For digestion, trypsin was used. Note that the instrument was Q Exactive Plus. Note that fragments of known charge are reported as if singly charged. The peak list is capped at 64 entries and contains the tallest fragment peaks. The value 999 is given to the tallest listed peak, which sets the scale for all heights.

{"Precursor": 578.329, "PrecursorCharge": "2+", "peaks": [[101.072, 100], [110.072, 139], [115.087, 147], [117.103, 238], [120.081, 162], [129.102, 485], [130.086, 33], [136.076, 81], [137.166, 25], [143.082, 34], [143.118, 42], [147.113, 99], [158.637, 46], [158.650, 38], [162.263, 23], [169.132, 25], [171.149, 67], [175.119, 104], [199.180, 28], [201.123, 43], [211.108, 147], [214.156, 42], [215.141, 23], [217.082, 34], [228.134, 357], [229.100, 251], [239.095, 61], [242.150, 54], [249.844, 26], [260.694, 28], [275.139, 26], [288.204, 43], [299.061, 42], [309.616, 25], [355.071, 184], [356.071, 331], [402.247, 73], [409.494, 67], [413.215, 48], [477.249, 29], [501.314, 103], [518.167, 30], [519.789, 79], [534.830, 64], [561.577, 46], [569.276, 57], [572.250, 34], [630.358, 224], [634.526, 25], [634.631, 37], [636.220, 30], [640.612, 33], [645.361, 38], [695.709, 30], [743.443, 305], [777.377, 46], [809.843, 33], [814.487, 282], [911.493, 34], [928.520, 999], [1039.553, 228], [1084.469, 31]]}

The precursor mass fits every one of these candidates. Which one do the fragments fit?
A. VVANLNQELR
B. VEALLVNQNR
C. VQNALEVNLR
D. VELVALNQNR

Answer: C
Matched b and y ions: 2 for A, 1 for B, 10 for C and 1 for D.

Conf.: confident, 99%
Ions assigned: [(175.119, "y1+ +R"), (288.204, "y2+ +L"), (402.247, "y3+ +N"), (501.314, "y4+ +V"), (630.358, "y5+ +E"), (743.443, "y6+ +L"), (814.487, "y7+ +A"), (928.520, "y8+ +N"), (228.134, "b2+ +VQ"), (413.215, "b4+ +NA"), (911.493, "y8-NH3+"), (1039.553, "y9-NH3+"), (519.789, "y9-H2O++"), (211.108, "b2-NH3+"), (101.072, "Q immonium")]